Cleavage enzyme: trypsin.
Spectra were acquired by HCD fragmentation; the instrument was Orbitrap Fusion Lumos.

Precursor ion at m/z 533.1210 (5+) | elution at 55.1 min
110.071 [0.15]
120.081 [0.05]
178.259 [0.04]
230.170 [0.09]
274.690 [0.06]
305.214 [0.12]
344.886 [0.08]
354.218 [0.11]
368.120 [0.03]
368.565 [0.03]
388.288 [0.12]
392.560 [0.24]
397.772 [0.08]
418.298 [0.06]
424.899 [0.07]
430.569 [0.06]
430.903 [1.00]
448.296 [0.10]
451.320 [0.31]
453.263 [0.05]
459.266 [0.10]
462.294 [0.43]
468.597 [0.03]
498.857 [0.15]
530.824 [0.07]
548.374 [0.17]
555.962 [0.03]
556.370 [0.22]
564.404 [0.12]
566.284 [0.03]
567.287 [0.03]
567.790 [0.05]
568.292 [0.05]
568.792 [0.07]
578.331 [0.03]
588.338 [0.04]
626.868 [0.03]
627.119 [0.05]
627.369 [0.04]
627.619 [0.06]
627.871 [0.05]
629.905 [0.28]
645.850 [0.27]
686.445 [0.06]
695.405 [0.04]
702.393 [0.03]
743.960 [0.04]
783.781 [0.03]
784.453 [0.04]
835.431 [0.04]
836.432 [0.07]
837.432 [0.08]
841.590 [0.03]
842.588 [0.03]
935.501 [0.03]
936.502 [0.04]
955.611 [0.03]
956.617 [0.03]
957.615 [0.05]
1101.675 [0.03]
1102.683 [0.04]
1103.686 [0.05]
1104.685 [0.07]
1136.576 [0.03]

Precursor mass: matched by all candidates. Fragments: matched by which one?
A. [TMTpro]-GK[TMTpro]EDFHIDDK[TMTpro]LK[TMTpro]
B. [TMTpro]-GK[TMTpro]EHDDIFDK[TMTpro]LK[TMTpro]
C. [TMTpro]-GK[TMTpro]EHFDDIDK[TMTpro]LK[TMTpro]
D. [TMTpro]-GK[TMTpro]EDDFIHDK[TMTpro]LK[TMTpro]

Answer: B
Ion types: b and y; matched: 7 for A, 18 for B, 9 for C and 7 for D.

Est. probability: 0.99
Marked peaks:
110.071	imm(H)
120.081	imm(F)
305.214	cleaved tag
354.218	b4(3+)
368.120	HDD internal
392.560	b5(3+)
397.772	b2(2+)
430.903	b6(3+)
451.320	y1
462.294	b3(2+)
468.597	b7(3+)
498.857	y3(2+)
530.824	b4(2+)
555.962	b9(3+)
556.370	y4(2+)
564.404	y2
588.338	b5(2+)
629.905	y5(2+)
645.850	b6(2+)
686.445	y6(2+)
695.405	FDK[TMTpro] internal
702.393	b7(2+)
743.960	y7(2+)